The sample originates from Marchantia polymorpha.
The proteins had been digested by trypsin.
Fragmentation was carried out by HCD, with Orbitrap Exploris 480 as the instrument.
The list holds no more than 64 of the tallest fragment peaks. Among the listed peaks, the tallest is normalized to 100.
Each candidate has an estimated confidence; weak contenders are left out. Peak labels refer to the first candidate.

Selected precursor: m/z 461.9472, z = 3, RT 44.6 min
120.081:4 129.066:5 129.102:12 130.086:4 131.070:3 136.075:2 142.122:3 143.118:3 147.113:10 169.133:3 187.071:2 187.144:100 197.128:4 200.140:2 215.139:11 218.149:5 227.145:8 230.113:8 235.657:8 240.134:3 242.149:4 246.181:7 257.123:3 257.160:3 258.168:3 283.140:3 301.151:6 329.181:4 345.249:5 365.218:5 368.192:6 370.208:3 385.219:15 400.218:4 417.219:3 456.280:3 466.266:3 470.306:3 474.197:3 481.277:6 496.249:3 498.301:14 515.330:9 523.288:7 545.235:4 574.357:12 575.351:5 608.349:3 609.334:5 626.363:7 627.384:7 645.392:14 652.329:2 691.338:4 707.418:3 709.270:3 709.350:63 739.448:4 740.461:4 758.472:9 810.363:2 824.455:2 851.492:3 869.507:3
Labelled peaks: 147.113 is y1 | 246.181 is y2 | 345.249 is y3 | 574.357 is y5 | 645.392 is y6 | 758.472 is y7 | 257.160 is b2 | 385.219 is b3 | 498.301 is b4 | 626.363 is b5 | 739.448 is b6 | 129.102 is y1-H2O | 130.086 is y1-NH3 | 627.384 is y6-H2O | 740.461 is y7-H2O | 869.507 is y8-NH3 | 240.134 is b2-NH3 | 120.081 is b2-H2O++ | 368.192 is b3-NH3 | 481.277 is b4-NH3 | 608.349 is b5-H2O | 609.334 is b5-NH3 | 470.306 is a4 | 456.280 is prec-NH3+++ | 283.140 is int. ATQ-H2O | 301.151 is int. ATQ | 329.181 is int. TQV | 370.208 is int. QQI | 400.218 is int. ATQV
Rank 1: KQQIQLATQVVK
Assignment confidence: very strong
Runners-up: -
Elemental formula: C61H110N18O18
Precursor mass error: -3.4 ppm
Observed mass: 1382.820 Da
Residues the ladder does not order: K1-Q2, T8-Q9
Likely co-fragmented peptide: TIGEGTFAK (2+, m/z 462.24): 215.139 is b2 | 218.149 is y2 | 365.218 is y3 | 466.266 is y4 | 523.288 is y5 | 652.329 is y6 | 709.350 is y7